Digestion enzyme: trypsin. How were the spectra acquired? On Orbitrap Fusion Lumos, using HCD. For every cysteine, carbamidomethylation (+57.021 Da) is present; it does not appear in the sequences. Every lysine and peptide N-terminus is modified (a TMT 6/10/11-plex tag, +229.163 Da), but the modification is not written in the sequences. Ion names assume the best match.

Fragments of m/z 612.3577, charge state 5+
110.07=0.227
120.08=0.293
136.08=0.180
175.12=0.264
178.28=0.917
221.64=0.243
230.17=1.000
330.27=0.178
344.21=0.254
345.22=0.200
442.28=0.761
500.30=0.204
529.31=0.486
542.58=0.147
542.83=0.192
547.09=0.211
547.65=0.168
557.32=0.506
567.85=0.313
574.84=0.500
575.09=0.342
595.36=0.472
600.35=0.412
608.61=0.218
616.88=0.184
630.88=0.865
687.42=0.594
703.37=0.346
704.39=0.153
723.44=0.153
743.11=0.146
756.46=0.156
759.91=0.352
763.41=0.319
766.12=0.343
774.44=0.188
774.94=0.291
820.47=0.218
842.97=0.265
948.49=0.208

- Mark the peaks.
  110.07 immonium H | 120.08 immonium F | 136.08 immonium Y | 175.12 y(1) | 221.64 y(4)++ | 230.17 tag ion | 344.21 b(1) | 345.22 y(3) | 442.28 y(4) | 529.31 y(5) | 557.32 b(3) | 595.36 b(6)++ | 600.35 y(6) | 630.88 b(7)++ | 687.42 b(8)++ | 704.39 b(4) | 763.41 y(7) | 774.44 y(12)++ | 774.94 y(12)++ isotope | 820.47 b(10)++ | 842.97 y(13)++ | 948.49 y(9)

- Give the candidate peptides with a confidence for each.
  {"NVNFQKAIHEKLGQYASPVAR": "firm"}